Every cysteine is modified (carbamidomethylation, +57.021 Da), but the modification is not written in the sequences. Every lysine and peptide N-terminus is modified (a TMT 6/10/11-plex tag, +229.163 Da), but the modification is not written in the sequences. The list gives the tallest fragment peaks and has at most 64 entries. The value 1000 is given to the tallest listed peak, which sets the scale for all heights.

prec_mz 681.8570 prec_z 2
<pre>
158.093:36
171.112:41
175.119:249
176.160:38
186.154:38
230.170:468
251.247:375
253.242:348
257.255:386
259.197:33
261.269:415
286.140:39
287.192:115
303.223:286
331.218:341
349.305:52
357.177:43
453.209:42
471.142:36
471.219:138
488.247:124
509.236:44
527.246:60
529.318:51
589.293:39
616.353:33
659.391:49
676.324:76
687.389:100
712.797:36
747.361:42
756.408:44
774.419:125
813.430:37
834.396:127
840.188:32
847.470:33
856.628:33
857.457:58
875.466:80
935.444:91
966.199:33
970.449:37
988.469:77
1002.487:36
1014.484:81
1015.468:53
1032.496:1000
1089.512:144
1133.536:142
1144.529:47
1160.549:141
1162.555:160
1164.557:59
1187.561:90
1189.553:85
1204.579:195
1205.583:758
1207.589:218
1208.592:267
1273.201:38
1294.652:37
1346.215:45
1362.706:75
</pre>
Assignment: TPTSASTPSER
Confidence: near certain
PTMs: only the fixed ones; Chemical formula: C53[13C]4H96N15[15N]O22; Monoisotopic mass: 1361.6990 Da; Precursor mass error: +0.4 ppm; Share of listed intensity explained: 45%; Bonds covered: 8 of 10; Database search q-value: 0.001; Protein: BEACH-type PH domain-containing protein (MGAL_10B016791, A0A8B6HF22); Taxon: Mytilus galloprovincialis; Precursor neutral mass: 1361.699 Da; Order not fixed by the main ion series: P8-E10
Labelled peaks: y(1)+ = 175.119; y(4)+ = 488.247; y(5)+ = 589.293; y(6)+ = 676.324; y(7)+ = 747.361; y(8)+ = 834.396; y(9)+ = 935.444; y(10)+ = 1032.496; b(1)+ = 331.218; b(3)+ = 529.318; b(4)+ = 616.353; b(5)+ = 687.389; b(6)+ = 774.419; b(7)+ = 875.466; y(1)-NH3+ = 158.093; y(4)-NH3+ = 471.219; y(10)-H2O+ = 1014.484; y(10)-NH3+ = 1015.468; b(6)-H2O+ = 756.408; b(7)-H2O+ = 857.457; a(1)+ = 303.223; a(5)+ = 659.391; a(7)+ = 847.470; precursor+ = 1362.706; internal PTS = 286.140; internal PTSA = 357.177; intact tag = 230.170

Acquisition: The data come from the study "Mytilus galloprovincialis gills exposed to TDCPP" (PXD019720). Biological source: Mytilus galloprovincialis. Experimental condition: run type: fraction series; material: gills; mixed conditions: control, solvent control (acetone) and TDCPP 10 µg/L at 7 and 28 days; extract: high pH reversed-phase peptide fraction; fraction: fraction 2. The peptides result from digestion with trypsin. The experiment used LTQ Orbitrap Elite as its mass spectrometer.